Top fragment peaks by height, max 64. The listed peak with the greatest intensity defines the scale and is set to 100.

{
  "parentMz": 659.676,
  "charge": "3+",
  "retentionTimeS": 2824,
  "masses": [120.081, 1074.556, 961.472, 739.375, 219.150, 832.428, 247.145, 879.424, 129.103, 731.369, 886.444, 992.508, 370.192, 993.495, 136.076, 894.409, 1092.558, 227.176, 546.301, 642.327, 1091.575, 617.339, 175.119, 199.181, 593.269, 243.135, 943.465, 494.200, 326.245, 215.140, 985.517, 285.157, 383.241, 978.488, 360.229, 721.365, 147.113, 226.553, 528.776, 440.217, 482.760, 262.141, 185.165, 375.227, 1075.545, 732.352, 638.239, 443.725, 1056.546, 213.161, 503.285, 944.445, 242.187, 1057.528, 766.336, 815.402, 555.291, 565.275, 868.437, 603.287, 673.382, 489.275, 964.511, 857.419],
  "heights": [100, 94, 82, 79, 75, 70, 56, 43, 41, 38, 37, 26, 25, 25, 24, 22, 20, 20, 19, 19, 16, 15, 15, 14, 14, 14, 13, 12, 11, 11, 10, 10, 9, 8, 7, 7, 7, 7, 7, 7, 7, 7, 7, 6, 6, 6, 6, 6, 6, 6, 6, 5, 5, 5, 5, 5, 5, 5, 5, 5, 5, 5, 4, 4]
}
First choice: IKSGGTGYDIVFPSGDHVK
Estimated confidence: almost certain
PTMs: none | Molecular formula: C89H137N23O28 | Share of listed intensity explained: 63%
Marked peaks: imm(F) = 120.081 | b11-NH3 = 1074.556 | y7 = 739.375 | internal-VF-CO = 219.150 | internal-VF = 247.145 | b9 = 879.424 | y1-H2O = 129.103 | b15-H2O^2+ = 731.369 | y8 = 886.444 | b10 = 992.508 | y7^2+ = 370.192 | imm(Y) = 136.076 | y6 = 642.327 | b11 = 1091.575 | internal-PSGDHV = 593.269 | internal-PSGDH = 494.200 | y9 = 985.517 | y3 = 383.241 | internal-IVF = 360.229 | y7-H2O = 721.365 | y1 = 147.113 | b9^2+ = 440.217 | internal-IV-CO = 185.165 | y8^2+ = 443.725 | internal-IV = 213.161 | b2 = 242.187 | y5 = 555.291 | y8-H2O = 868.437 | a10 = 964.511 | b17-H2O^2+ = 857.419

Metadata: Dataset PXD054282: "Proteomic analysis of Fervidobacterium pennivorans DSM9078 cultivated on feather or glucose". The sample was taken from Fervidobacterium pennivorans DSM 9078. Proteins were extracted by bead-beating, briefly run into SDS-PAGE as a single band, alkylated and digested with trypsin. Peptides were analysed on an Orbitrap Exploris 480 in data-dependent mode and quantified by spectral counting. Conditions of this sample: strain: DSM 9078; genome: CP003260. Protease for the digest: trypsin. The mass spectrometer used for acquisition was Orbitrap Exploris 480.